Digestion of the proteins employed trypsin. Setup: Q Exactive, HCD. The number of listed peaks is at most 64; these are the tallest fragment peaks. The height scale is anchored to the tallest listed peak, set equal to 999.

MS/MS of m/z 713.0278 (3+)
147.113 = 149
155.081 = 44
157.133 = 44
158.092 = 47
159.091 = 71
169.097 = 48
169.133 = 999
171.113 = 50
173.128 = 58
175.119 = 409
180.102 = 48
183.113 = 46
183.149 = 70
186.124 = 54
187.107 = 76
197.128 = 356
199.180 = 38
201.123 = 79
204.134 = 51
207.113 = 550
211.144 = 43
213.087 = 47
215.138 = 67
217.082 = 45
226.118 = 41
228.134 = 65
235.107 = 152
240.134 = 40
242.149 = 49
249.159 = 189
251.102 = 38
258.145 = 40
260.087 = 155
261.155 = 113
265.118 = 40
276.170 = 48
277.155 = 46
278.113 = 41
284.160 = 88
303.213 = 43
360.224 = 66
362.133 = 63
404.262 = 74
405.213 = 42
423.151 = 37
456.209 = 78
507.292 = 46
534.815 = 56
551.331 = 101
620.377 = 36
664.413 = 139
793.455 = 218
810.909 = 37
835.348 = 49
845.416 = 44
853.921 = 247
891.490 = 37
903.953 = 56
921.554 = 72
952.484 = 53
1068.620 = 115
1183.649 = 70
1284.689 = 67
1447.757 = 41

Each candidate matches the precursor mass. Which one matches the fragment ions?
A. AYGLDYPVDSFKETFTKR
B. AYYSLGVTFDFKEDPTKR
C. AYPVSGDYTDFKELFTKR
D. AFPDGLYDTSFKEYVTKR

Candidate C.

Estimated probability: 0.99
Labelled peaks:
y_1-NH3	158.092
y_1	175.119
a_2	207.113
b_2	235.107
internal SGD	260.087
y_4^2+	276.170
internal PVS	284.160
y_2	303.213
y_3	404.262
internal FKE	405.213
internal SGDY	423.151
internal PVSGD	456.209
y_8^2+	534.815
y_4	551.331
y_5	664.413
y_6	793.455
y_14-NH3^2+	845.416
y_14^2+	853.921
y_7	921.554
y_8	1068.620
y_9	1183.649
y_10	1284.689
y_11	1447.757